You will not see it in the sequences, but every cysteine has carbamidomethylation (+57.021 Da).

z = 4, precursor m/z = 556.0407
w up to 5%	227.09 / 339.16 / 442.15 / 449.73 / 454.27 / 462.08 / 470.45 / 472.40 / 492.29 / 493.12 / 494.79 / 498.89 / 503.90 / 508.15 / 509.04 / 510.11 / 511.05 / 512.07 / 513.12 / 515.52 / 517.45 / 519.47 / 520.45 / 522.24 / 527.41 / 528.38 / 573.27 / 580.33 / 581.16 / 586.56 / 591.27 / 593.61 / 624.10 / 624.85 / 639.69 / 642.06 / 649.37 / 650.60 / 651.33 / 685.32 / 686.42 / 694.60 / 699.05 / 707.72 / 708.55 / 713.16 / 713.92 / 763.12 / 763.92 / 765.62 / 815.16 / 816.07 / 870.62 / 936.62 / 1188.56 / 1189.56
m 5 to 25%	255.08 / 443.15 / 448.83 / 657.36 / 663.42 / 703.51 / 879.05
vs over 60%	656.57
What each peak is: 656.57 y18+++; 448.83 y9++; 255.08 b2+; 443.15 y5+; 663.42 b11++; 879.05 y16++; 227.09 a2+; 685.32 y7+; 765.62 y14++; 707.72 y13++; 1188.56 b10+; 1189.56 b10+ iso1; 686.42 y7+ iso1
Hits: {"[+26.0157]-IDPLQVDHLMHPNIEPGAAK": 0.80}
Measured neutral mass: 2220.134 Da

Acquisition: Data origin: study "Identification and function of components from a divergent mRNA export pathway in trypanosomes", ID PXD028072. Sample species: Trypanosoma cruzi Dm28c. Sample details: strain: Dm28c; treatment: pull-down bait TcSub2. Protease: trypsin. The instrument used was LTQ Orbitrap XL ETD. Expect fragment mass errors of up to 0.5 m/z.